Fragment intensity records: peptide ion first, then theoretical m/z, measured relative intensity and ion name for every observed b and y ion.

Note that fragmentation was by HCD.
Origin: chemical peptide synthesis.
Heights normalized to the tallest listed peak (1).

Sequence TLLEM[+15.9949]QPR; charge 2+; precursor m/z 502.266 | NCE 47
Ion at 175.119, int. 0.50 <y1>
Ion at 215.139, int. 1.00 <b2>
Ion at 272.172, int. 0.84 <y2>
Ion at 400.230, int. 0.27 <y3>
Ion at 547.266, int. 0.17 <y4>
Ion at 676.308, int. 0.16 <y5>
Ion at 789.392, int. 0.09 <y6>

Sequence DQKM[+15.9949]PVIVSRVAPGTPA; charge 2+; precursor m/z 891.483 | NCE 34
Ion at 187.108, int. 0.55 <y2>
Ion at 244.093, int. 0.35 <b2>
Ion at 288.155, int. 0.05 <y3>
Ion at 372.188, int. 0.28 <b3>
Ion at 442.230, int. 0.12 <y5>
Ion at 513.267, int. 0.03 <y6>
Ion at 519.223, int. 0.19 <b4>
Ion at 768.436, int. 0.05 <y8>
Ion at 855.468, int. 0.11 <y9>
Ion at 954.537, int. 0.15 <y10>
Ion at 1067.621, int. 0.13 <y11>
Ion at 1166.689, int. 0.04 <y12>
Ion at 1263.742, int. 1.00 <y13>
Ion at 1410.777, int. 0.04 <y14>

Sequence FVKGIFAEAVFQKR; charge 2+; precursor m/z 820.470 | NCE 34
Ion at 175.119, int. 0.52 <y1>
Ion at 247.144, int. 0.07 <b2>
Ion at 303.214, int. 0.06 <y2>
Ion at 432.261, int. 0.30 <b4>
Ion at 545.345, int. 0.08 <b5>
Ion at 578.341, int. 0.09 <y4>
Ion at 633.354, int. 0.06 <y11++>
Ion at 677.409, int. 0.08 <y5>
Ion at 697.401, int. 0.44 <y12++>
Ion at 748.446, int. 0.27 <y6>
Ion at 877.489, int. 0.25 <y7>
Ion at 948.526, int. 0.49 <y8>
Ion at 1095.595, int. 1.00 <y9>
Ion at 1208.679, int. 0.19 <y10>
Ion at 1209.667, int. 0.05 <b11>
Ion at 1265.700, int. 0.77 <y11>
Ion at 1393.795, int. 0.17 <y12>

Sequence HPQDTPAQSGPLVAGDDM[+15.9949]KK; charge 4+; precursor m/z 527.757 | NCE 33
Ion at 147.113, int. 0.05 <y1>
Ion at 235.119, int. 0.29 <b2>
Ion at 275.208, int. 0.04 <y2>
Ion at 290.130, int. 0.12 <b5++>
Ion at 338.656, int. 0.12 <b6++>
Ion at 355.163, int. 0.03 <y6++>
Ion at 363.178, int. 0.05 <b3>
Ion at 363.858, int. 0.04 <y10+++>
Ion at 374.175, int. 0.07 <b7++>
Ion at 390.681, int. 0.13 <y7++>
Ion at 422.243, int. 0.09 <y3>
Ion at 440.216, int. 0.06 <y8++>
Ion at 478.204, int. 0.18 <b4>
Ion at 496.758, int. 0.04 <y9++>
Ion at 510.592, int. 0.02 <y15+++>
Ion at 537.270, int. 0.09 <y4>
Ion at 545.284, int. 0.16 <y10++>
Ion at 573.795, int. 0.12 <y11++>
Ion at 579.252, int. 1.00 <b5>
Ion at 617.311, int. 0.24 <y12++>
Ion at 652.297, int. 0.04 <y5>
Ion at 681.340, int. 0.08 <y13++>
Ion at 700.352, int. 0.02 <b14++>
Ion at 709.319, int. 0.41 <y6>
Ion at 716.859, int. 0.04 <y14++>
Ion at 747.342, int. 0.22 <b7>
Ion at 765.385, int. 0.04 <y15++>
Ion at 780.356, int. 0.80 <y7>
Ion at 875.401, int. 0.02 <b8>
Ion at 879.424, int. 0.28 <y8>
Ion at 992.508, int. 0.06 <y9>
Ion at 1019.454, int. 0.03 <b10>
Ion at 1089.561, int. 0.04 <y10>
Ion at 1146.582, int. 0.03 <y11>
Ion at 1233.614, int. 0.03 <y12>

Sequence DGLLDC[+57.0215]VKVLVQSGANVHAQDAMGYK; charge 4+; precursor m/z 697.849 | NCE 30
Ion at 147.113, int. 0.31 <y1>
Ion at 173.056, int. 0.12 <b2>
Ion at 286.140, int. 0.94 <b3>
Ion at 310.176, int. 0.12 <y2>
Ion at 367.198, int. 0.22 <y3>
Ion at 399.224, int. 0.10 <b4>
Ion at 498.238, int. 0.10 <y4>
Ion at 500.760, int. 0.02 <b9++>
Ion at 510.732, int. 0.27 <y9++>
Ion at 514.251, int. 0.04 <b5>
Ion at 557.302, int. 0.04 <b10++>
Ion at 559.267, int. 0.02 <y16+++>
Ion at 560.266, int. 0.04 <y10++>
Ion at 569.275, int. 0.24 <y5>
Ion at 617.288, int. 0.14 <y11++>
Ion at 652.806, int. 0.08 <y12++>
Ion at 672.683, int. 0.08 <y19+++>
Ion at 681.317, int. 0.35 <y13++>
Ion at 705.705, int. 0.04 <y20+++>
Ion at 724.833, int. 0.78 <y14++>
Ion at 759.049, int. 0.14 <y21+++>
Ion at 773.350, int. 0.16 <b7>
Ion at 788.862, int. 0.33 <y15++>
Ion at 797.391, int. 0.41 <y22+++>
Ion at 812.361, int. 0.16 <y7>
Ion at 835.086, int. 0.41 <y23+++>
Ion at 835.433, int. 1.00 <b16++>
Ion at 838.396, int. 0.37 <y16++>
Ion at 883.398, int. 0.35 <y8>
Ion at 884.967, int. 0.04 <b17++>
Ion at 894.939, int. 0.27 <y17++>
Ion at 901.445, int. 0.16 <b8>
Ion at 944.473, int. 0.22 <y18++>
Ion at 1000.513, int. 0.45 <b9>
Ion at 1008.520, int. 0.14 <y19++>
Ion at 1020.457, int. 0.35 <y9>
Ion at 1113.597, int. 0.20 <b10>
Ion at 1119.525, int. 0.08 <y10>
Ion at 1233.568, int. 0.04 <y11>

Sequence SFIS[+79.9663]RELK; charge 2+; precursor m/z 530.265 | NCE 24
Ion at 147.113, int. 0.53 <y1>
Ion at 235.108, int. 0.33 <b2>
Ion at 260.197, int. 1.00 <y2>
Ion at 348.192, int. 0.06 <b3>
Ion at 389.239, int. 0.04 <y3>
Ion at 400.671, int. 0.05 <b6++>
Ion at 413.215, int. 0.12 <y6++>
Ion at 486.749, int. 0.08 <y7++>
Ion at 545.341, int. 0.14 <y4>
Ion at 712.339, int. 0.20 <y5>
Ion at 800.334, int. 0.60 <b6>
Ion at 825.423, int. 0.13 <y6>
Ion at 913.418, int. 0.42 <b7>